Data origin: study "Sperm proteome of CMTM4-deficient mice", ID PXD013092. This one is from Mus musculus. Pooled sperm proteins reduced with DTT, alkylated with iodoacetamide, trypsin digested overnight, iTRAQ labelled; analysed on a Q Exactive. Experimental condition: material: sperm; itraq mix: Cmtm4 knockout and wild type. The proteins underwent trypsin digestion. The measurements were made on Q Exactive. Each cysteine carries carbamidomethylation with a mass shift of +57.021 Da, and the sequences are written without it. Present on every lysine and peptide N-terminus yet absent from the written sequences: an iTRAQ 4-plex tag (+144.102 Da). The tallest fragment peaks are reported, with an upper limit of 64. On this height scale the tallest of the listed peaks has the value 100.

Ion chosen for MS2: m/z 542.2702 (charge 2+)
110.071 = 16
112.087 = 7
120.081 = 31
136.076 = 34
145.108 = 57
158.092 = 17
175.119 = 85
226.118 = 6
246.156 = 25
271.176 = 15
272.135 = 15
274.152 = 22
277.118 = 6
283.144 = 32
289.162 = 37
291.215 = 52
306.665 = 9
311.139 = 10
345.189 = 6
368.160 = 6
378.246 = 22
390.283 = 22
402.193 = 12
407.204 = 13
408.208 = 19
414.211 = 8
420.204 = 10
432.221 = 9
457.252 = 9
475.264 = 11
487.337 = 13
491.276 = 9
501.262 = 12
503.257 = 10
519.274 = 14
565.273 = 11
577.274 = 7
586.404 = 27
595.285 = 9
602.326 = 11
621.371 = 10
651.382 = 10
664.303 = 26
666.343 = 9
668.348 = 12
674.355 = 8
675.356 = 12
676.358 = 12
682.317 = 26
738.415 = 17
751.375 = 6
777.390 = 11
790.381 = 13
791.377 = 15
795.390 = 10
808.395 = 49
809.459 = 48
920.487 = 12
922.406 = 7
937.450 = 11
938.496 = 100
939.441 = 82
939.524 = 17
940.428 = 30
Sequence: MGSVFENR, 99%
Mods: only the fixed ones
Chemical formula: C43[13C]3H74N13[15N]O14S
Calculated monoisotopic mass: 1082.5301 Da
Matched intensity: 35%
Organism: Mus musculus
Precursor neutral mass: 1082.526 Da
Identified fragments:
ion	m/z
imm. R-NH3	112.087
imm. F	120.081
cleaved tag	145.108
y1-NH3	158.092
y1	175.119
y2-NH3	272.135
y4++	283.144
y2	289.162
b3-H2O	402.193
b3	420.204
a4	491.276
b4-H2O	501.262
b4	519.274
y4	565.273
b5	666.343
y6	751.375
y7-H2O	790.381
y7-NH3	791.377
b6	795.390
y7	808.395